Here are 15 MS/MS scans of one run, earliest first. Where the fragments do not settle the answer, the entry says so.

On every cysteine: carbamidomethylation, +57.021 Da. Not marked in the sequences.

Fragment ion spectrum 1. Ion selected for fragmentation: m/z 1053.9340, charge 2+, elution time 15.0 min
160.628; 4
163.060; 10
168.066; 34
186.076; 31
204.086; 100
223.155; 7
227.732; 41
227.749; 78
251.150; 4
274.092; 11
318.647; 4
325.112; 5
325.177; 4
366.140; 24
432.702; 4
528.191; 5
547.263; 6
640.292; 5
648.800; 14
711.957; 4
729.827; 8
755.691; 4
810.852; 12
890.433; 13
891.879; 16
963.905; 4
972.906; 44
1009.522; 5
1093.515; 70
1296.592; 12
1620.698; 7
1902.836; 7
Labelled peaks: -
Top hit: unassigned

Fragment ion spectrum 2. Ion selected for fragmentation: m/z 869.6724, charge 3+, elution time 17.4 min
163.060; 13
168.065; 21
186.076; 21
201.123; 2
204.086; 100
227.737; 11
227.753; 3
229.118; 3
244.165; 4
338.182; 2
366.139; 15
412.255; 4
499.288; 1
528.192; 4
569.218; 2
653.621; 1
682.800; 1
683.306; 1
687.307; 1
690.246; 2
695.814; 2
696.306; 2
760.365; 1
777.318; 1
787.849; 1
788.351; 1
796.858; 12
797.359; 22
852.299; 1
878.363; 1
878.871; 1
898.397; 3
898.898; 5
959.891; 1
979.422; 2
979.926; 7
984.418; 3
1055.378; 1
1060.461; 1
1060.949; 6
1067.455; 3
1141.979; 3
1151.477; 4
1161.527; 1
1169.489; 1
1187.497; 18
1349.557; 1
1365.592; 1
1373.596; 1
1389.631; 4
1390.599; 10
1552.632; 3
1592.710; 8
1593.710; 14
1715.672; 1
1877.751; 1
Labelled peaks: -
Top hit: no reliable match

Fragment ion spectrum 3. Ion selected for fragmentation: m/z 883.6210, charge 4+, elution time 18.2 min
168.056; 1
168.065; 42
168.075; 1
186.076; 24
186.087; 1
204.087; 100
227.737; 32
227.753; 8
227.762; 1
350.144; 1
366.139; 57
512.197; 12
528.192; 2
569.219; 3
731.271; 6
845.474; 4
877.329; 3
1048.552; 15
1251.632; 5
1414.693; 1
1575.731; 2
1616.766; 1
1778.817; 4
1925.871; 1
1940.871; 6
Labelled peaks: -
Top hit: unidentified

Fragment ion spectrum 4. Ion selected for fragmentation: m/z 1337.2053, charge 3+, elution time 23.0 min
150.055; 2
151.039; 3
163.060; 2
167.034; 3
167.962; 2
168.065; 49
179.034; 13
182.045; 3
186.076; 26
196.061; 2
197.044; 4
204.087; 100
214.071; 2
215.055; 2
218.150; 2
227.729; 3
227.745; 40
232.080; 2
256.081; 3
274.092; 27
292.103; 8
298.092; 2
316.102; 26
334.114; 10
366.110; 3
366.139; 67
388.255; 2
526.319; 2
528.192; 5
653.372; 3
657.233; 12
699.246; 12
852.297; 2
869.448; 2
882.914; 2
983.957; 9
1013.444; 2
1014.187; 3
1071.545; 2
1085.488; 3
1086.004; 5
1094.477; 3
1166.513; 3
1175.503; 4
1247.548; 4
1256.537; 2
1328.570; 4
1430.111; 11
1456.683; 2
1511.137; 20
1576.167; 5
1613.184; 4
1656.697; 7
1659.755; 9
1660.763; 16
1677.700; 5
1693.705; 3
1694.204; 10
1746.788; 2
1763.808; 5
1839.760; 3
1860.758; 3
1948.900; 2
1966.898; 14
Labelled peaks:
y2+	218.150
y4+	388.255
y6+	653.372
y8+	869.448
y10+	1071.545
ox HexNAc-2H2O	168.065
ox HexNAc-H2O	186.076
ox HexNAc	204.087
ox NeuAc-H2O	274.092
ox NeuAc	292.103
ox HexHexNAc	366.139
ox Hex2HexNAc	528.192
ox HexHexNAcNeuAc	657.233
Y1++	983.957
Y2++	1085.488
Y3++	1166.513
Y4++	1247.548
Y5++	1328.570
Y0+	1763.808
Y1+	1966.898
Top hit: DAGYTNATTTDQHGLAK, glycosylated (about 2246 Da of glycan, composition uncertain) (prob. 0.90)

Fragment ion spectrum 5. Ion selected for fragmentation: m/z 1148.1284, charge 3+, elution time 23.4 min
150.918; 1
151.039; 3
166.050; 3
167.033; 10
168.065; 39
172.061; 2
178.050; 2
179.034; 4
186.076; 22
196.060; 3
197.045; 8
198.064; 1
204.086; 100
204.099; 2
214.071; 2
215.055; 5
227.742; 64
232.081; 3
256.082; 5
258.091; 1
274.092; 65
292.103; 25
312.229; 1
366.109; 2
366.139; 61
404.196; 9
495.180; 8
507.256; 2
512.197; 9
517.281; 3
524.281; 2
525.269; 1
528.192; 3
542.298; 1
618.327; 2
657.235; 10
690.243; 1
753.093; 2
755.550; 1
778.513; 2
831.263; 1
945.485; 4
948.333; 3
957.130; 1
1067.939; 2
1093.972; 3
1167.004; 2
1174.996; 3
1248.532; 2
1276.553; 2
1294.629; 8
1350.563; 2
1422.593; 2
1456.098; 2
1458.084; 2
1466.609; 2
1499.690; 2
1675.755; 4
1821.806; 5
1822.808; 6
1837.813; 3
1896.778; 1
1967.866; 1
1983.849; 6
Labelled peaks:
y3+	404.196
y4+	517.281
y5+	618.327
b6+	542.298
b6-H2O+	524.281
b6-NH3+	525.269
ox HexNAc-2H2O	168.065
ox HexNAc-H2O	186.076
ox HexNAc	204.086
ox NeuAc-H2O	274.092
ox NeuAc	292.103
ox HexHexNAc	366.139
ox HexHexNAcFuc	512.197
ox Hex2HexNAc	528.192
ox HexHexNAcNeuAc	657.235
Y0+	945.485
Y1+Fuc+	1294.629
Y4+	1675.755
Y5+	1837.813
int. PC	258.091
Top hit: GGNVTLPCK plus an N-glycan near 2497 Da; its composition is open (prob. 0.90)

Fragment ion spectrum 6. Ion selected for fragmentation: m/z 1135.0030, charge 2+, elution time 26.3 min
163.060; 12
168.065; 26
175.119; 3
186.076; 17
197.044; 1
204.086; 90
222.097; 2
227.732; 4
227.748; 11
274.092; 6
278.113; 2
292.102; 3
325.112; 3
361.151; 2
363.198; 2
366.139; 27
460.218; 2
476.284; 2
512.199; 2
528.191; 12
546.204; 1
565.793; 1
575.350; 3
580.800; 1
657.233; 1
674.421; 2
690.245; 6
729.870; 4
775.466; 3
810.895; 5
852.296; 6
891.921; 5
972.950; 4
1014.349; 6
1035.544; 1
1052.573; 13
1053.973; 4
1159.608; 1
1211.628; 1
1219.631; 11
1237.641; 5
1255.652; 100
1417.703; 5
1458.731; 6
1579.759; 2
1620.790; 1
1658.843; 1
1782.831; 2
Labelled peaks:
y1+	175.119
y3+	363.198
y4+	476.284
y5+	575.350
y6+	674.421
y7+	775.466
b2+	278.113
b3-H2O+	361.151
b4-H2O+	460.218
ox HexNAc-2H2O	168.065
ox HexNAc-H2O	186.076
ox HexNAc	204.086
ox HexHexNAc	366.139
ox Hex2HexNAc	528.191
Y2++	729.870
Y3++	810.895
Y4++	891.921
Y5++	972.950
Y0+	1052.573
Y1+	1255.652
Y2+	1458.731
Y3+	1620.790
Y4+	1782.831
Top hit: NYTVVLSTR carrying about 1216 Da of N-glycan of unsettled composition (prob. 0.90)

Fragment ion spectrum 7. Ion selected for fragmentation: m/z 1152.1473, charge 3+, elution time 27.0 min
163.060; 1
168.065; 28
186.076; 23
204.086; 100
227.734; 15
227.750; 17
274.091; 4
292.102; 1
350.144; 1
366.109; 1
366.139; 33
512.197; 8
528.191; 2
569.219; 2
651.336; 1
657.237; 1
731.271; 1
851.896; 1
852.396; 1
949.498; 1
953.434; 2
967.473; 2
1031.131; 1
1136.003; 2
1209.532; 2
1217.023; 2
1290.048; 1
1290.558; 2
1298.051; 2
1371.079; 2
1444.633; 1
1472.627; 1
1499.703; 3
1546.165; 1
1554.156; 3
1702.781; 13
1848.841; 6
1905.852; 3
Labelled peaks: -
Top hit: unidentified

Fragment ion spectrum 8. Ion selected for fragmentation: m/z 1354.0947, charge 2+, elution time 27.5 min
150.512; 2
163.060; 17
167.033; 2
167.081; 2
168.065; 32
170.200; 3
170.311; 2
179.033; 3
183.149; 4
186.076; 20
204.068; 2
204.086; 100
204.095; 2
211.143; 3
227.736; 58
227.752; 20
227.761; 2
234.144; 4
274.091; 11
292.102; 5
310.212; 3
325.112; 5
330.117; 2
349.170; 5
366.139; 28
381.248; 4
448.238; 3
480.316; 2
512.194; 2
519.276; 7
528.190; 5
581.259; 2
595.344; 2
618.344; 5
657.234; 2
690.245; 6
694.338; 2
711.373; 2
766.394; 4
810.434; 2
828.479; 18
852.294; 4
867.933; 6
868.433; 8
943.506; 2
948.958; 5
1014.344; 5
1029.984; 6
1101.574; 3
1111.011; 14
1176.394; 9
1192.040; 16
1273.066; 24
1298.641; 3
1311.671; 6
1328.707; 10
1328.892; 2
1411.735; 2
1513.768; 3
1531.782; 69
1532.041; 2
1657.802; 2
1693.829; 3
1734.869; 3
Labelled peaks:
y2+	234.144
y3+	349.170
y4+	448.238
y5+	519.276
y6+	618.344
y8+	828.479
y9+	943.506
y11+	1101.574
b8+	810.434
b6-NH3+	581.259
b7-NH3+	694.338
ox HexNAc-2H2O	168.065
ox HexNAc-H2O	186.076
ox HexNAc	204.086
ox HexHexNAc	366.139
ox Hex2HexNAc	528.190
Y1++	766.394
Y2++	867.933
Y3++	948.958
Y4++	1029.984
Y5++	1111.011
Y0+	1328.707
Y1+	1531.782
Y2+	1734.869
int. PI-CO	183.149
int. PI	211.143
int. PIV	310.212
int. PIVA	381.248
int. PIVAV	480.316
int. PIVAVD	595.344
Y2++ M+1	868.433
Top hit: LNGTDPIVAVDSK carrying about 1378 Da of N-glycan of unsettled composition (prob. 0.90)

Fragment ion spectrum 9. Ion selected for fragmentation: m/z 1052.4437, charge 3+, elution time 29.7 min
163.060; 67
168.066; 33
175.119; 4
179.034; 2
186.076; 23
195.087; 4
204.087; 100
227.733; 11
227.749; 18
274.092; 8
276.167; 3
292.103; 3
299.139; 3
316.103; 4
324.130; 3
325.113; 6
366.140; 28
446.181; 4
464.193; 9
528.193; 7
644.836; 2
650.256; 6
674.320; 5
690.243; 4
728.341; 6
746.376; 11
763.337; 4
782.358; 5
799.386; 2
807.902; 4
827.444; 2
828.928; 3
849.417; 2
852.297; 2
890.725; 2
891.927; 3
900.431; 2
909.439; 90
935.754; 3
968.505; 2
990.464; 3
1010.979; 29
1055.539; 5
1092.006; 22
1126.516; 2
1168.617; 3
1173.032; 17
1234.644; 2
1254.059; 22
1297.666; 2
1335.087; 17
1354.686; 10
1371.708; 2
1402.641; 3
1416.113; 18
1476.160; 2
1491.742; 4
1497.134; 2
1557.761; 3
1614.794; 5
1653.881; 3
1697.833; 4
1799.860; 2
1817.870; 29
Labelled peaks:
y1+	175.119
y2+	276.167
y11++	644.836
b3+	464.193
b5+	650.256
b6+	763.337
b9+	1126.516
b3-H2O+	446.181
a2+	299.139
ox HexNAc-2H2O	168.066
ox HexNAc-H2O	186.076
ox HexNAc	204.087
ox HexHexNAc	366.140
ox Hex2HexNAc	528.193
Y2+++	674.320
Y3+++	728.341
Y4+++	782.358
Y0++	807.902
Y1++	909.439
Y2++	1010.979
Y3++	1092.006
Y4++	1173.032
Y5++	1254.059
Y0+	1614.794
Y1+	1817.870
int. HG	195.087
int. HGE	324.130
Top hit: YYHGELSYLNVTR, glycosylated (about 1541 Da of glycan, composition uncertain) (prob. 0.90)

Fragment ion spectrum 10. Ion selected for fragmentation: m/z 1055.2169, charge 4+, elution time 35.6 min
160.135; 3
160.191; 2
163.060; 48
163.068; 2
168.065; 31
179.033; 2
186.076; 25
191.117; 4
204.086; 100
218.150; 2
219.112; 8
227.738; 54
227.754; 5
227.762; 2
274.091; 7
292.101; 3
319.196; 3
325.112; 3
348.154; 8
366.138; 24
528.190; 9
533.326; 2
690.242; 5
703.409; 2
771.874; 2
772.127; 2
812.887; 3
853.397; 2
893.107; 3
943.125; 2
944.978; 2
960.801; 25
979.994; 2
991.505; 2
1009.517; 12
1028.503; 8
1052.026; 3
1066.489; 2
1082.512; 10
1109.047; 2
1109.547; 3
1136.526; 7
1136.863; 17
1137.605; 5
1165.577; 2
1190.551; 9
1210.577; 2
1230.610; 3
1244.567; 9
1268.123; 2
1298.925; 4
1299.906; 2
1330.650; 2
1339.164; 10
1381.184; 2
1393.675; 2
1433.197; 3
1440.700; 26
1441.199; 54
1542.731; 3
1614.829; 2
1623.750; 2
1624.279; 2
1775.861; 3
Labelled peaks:
y2+	218.150
y3+	319.196
y5+	533.326
y9+	1009.517
y10+	1137.605
y14+	1614.829
y17++	979.994
y19++	1052.026
y20++	1109.047
y21++	1165.577
b2+	219.112
b3+	348.154
y9-H2O+	991.505
a2+	191.117
ox HexNAc-2H2O	168.065
ox HexNAc-H2O	186.076
ox HexNAc	204.086
ox HexHexNAc	366.138
ox Hex2HexNAc	528.190
Y0+++	893.107
Y1+++	960.801
Y2+++	1028.503
Y3+++	1082.512
Y4+++	1136.526
Y5+++	1190.551
Y0++	1339.164
Y1++	1440.700
y20++ M+1	1109.547
Y4+++ M+1	1136.863
Y1++ M+1	1441.199
Top hit: FAEINGSALCSYNIKPSEYTLTAK with an N-glycan of about 1541 Da, composition not settled (prob. 0.90)

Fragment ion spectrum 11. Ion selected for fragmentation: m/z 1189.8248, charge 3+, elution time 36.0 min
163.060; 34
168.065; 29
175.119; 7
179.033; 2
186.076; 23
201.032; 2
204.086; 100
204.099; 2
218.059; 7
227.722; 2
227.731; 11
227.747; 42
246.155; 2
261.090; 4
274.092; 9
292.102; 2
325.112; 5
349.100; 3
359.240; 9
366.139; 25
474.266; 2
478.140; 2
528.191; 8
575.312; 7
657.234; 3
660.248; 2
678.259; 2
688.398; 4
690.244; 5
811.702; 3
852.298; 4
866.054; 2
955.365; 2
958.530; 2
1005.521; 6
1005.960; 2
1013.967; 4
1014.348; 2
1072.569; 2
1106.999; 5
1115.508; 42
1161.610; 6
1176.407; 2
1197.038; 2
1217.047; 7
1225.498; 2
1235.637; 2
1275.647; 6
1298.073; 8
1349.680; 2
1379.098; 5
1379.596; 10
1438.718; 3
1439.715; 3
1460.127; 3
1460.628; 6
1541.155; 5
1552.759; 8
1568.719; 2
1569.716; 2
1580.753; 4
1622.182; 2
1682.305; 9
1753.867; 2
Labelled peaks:
y1+	175.119
y2+	246.155
y3+	359.240
y4+	474.266
y5+	575.312
y6+	688.398
y9+	958.530
y10+	1072.569
y11+	1235.637
y12+	1349.680
b2+	218.059
b3+	349.100
b4+	478.140
b6+	678.259
b8+	955.365
b11+	1225.498
b6-H2O+	660.248
ox HexNAc-2H2O	168.065
ox HexNAc-H2O	186.076
ox HexNAc	204.086
ox HexHexNAc	366.139
ox Hex2HexNAc	528.191
Y2+++	811.702
Y0++	1013.967
Y1++	1115.508
Y2++	1217.047
Y3++	1298.073
Y4++	1379.098
Y5++	1460.127
int. ME	261.090
Y4++ M+1	1379.596
Y5++ M+1	1460.628
Top hit: GCMESINYNGVNITDLAR carrying about 1541 Da of N-glycan of unsettled composition (prob. 0.90)

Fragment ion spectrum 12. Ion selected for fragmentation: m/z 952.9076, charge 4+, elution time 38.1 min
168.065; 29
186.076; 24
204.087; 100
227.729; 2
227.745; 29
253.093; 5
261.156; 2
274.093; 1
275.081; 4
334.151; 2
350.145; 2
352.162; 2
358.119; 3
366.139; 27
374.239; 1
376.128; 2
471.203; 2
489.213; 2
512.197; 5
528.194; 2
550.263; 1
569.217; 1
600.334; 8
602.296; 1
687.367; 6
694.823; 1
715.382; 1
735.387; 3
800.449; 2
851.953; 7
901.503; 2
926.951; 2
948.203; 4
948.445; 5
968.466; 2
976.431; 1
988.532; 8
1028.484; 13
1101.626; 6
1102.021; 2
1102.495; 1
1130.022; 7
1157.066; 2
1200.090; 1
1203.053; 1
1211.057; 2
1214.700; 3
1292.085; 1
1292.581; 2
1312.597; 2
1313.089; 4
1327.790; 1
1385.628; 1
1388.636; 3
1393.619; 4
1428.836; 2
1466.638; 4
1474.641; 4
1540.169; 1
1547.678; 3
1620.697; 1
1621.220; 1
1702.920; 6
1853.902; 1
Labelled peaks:
b2+	253.093
b3+	352.162
b8+	976.431
b3-H2O+	334.151
a8+	948.445
ox HexNAc-2H2O	168.065
ox HexNAc-H2O	186.076
ox HexNAc	204.087
ox HexHexNAc	366.139
ox HexHexNAcFuc	512.197
ox Hex2HexNAc	528.194
Y0++	926.951
Y1++	1028.484
Y2++	1130.022
Y2+Fuc++	1203.053
Y3++	1211.057
Y4++	1292.085
int. CTN-H2O	358.119
int. CTN	376.128
int. LCTN	489.213
Y4++ M+1	1292.581
Top hit: HDVFCGFLLCTNLTR with an N-glycan of about 1956 Da, composition not settled (prob. 0.90)

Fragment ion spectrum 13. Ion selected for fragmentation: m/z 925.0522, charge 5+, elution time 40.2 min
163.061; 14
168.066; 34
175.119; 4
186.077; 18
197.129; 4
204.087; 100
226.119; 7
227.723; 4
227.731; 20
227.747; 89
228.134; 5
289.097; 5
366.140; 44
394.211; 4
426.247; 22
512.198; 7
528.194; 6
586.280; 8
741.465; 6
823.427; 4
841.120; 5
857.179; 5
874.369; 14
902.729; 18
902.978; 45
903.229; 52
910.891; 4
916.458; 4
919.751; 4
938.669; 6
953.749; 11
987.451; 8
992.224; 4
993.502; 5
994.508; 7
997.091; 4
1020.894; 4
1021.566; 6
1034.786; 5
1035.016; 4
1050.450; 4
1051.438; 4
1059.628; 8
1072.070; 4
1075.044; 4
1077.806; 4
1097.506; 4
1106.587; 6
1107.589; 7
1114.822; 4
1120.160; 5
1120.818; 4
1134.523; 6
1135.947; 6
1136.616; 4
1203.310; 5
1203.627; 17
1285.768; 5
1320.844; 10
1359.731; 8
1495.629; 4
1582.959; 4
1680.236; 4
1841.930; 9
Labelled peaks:
y1+	175.119
y7+	741.465
y13+	1320.844
y15+	1582.959
y20++	1059.628
y24+++	857.179
y28+++	1020.894
ox HexNAc-2H2O	168.066
ox HexNAc-H2O	186.077
ox HexNAc	204.087
ox HexHexNAc	366.140
ox Hex2HexNAc	528.194
Y1++++	902.729
Y5++++	1075.044
Y1+++	1203.310
Y1++++ M+1	902.978
Y1++++ M+2	903.229
Top hit: VNMSEDCPQILPSTHIYVPVGVVKPITLAAR, glycosylated (about 1216 Da of glycan, composition uncertain) (prob. 0.90)

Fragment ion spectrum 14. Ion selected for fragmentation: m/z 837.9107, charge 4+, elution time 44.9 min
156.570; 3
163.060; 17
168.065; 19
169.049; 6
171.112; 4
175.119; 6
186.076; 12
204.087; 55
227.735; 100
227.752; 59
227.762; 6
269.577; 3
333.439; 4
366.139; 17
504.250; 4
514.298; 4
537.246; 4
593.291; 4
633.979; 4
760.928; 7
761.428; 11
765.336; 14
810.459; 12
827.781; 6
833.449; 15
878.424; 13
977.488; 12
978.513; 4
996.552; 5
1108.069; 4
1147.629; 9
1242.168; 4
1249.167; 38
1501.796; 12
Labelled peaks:
y1+	175.119
b2+	171.112
b9+	996.552
b14++	760.928
b15++	810.459
b5-H2O+	514.298
ox HexNAc-2H2O	168.065
ox HexNAc-H2O	186.076
ox HexNAc	204.087
ox HexHexNAc	366.139
Y0++	1147.629
Y1++	1249.167
b14++ M+1	761.428
Top hit: GLLTFVDHLPVTQVVIGDTN[Glycan:HexNAc2Hex4]R (prob. 0.90)

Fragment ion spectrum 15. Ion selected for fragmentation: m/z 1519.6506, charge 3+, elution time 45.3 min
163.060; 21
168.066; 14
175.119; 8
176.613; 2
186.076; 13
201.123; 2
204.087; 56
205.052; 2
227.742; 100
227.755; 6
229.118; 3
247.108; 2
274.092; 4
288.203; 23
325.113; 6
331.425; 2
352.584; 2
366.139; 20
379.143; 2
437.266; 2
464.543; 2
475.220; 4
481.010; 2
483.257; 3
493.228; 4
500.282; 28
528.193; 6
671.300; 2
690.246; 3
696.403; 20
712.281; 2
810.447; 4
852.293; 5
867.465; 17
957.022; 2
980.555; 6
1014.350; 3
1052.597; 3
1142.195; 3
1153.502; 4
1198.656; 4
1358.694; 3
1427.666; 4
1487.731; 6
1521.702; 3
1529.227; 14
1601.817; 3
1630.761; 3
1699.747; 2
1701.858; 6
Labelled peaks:
y1+	175.119
y2+	288.203
y4+	500.282
y6+	696.403
y7+	810.447
y8+	867.465
y9+	980.555
y11+	1198.656
y12+	1358.694
y13+	1487.731
y15+	1701.858
b2+	229.118
b4+	493.228
b10+	1153.502
y4-NH3+	483.257
b4-H2O+	475.220
a2+	201.123
ox HexNAc-2H2O	168.066
ox HexNAc-H2O	186.076
ox HexNAc	204.087
ox HexHexNAc	366.139
ox Hex2HexNAc	528.193
Y1++	1529.227
Y2++	1630.761
int. CFA	379.143
Top hit: DIYTMMGQN[Glycan:HexNAc2Hex8]VTLECFALGNPVPDIR (prob. 0.90)

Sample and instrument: The peptides come from proteins digested with trypsin. Note that fragmentation was by HCD.